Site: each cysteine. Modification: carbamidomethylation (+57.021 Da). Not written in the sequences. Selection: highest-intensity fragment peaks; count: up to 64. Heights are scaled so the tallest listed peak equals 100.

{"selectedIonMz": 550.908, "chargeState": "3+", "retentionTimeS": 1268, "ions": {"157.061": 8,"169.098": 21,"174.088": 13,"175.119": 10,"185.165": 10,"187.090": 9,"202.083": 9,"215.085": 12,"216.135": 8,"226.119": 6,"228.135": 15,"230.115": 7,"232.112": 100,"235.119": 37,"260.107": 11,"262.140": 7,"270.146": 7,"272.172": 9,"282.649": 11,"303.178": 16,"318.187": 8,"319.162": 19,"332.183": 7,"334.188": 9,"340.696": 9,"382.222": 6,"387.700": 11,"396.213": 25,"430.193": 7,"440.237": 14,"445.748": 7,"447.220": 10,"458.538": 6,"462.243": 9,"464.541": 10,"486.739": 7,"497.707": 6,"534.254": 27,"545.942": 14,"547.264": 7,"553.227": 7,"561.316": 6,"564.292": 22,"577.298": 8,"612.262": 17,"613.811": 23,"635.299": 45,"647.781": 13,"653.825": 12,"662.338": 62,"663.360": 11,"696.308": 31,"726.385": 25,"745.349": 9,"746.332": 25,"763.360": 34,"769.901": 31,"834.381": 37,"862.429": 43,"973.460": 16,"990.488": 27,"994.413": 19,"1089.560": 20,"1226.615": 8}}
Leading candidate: CVPATQCPCHHAGR - 0.99
Modifications: only the fixed ones
Chemical formula: C65H103N25O20S3
Calculated monoisotopic mass: 1649.6973 Da
Share of listed intensity explained: 28%
Bond coverage: 9 of 13
Protein: Hemocytin (P98092)
Peak identities: {"y1": 175.119, "a2": 232.112, "b2": 260.107, "int(PAT)": 270.146, "y3": 303.178, "y4": 440.237, "y12(3+)": 464.541, "y8(2+)": 497.707, "y9-NH3(2+)": 553.227, "y5": 577.298, "y10(2+)": 612.262, "y11(2+)": 647.781, "y12(2+)": 696.308, "y7": 834.381, "y8": 994.413}
Likely also present: NSKPHVQVQTSQGDK, 3+, precursor 551.62. Ions: b2 202.083, y2 262.140, y3 319.162, y4 447.220, y5 534.254, b5 564.292, y6 635.299, b6 663.360, y7 763.360, y8 862.429, y9 990.488, y10 1089.560, y11 1226.615

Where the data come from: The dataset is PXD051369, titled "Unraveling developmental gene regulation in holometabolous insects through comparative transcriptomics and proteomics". The sample is from Bombyx mori. Recorded for this sample: material: whole animal; time: pupa, day 3 post-pupation; stage: pupa. Digested with trypsin. Instrument = Orbitrap Exploris 480; fragmentation = HCD.